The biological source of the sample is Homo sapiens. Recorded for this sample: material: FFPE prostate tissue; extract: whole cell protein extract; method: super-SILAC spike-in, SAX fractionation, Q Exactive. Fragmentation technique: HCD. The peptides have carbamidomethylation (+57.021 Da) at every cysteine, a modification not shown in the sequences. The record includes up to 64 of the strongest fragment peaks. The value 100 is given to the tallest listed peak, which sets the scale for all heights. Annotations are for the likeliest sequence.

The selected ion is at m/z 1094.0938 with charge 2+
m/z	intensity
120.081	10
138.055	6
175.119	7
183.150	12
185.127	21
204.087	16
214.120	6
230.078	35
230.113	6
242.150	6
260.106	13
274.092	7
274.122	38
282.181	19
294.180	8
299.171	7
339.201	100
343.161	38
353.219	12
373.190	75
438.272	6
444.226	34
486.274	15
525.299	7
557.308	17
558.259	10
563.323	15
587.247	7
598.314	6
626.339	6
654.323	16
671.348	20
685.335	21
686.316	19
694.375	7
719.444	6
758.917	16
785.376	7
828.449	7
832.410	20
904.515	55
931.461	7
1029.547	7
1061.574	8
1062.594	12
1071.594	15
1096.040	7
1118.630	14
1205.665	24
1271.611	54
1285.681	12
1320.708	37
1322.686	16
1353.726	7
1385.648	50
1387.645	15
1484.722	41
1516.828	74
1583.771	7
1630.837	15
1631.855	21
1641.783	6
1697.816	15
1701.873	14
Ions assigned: {"y2": 294.180, "y6": 694.375, "y8": 904.515, "y10": 1118.630, "y11": 1205.665, "y12": 1320.708, "y14": 1516.828, "y14(2+)": 758.917, "y15": 1630.837, "y16": 1701.873, "b2": 274.122, "b3": 373.190, "b4": 486.274, "b5": 557.308, "b6": 671.348, "b6-NH3": 654.323, "internal-IAN": 299.171, "internal-CVIA": 444.226, "immonium F": 120.081}
Best candidate: ICVIANPVN[Deamidated]STIPITAEVFK (0.99)
Mods: deamidation on N9 | Error: +3.4 ppm | Organism: Homo sapiens | Observed mass: 2186.173 Da | Residues whose order the peaks leave open: I1-C2, P7-V8, T11-I12, P13-I14, T15-V18, F19-K20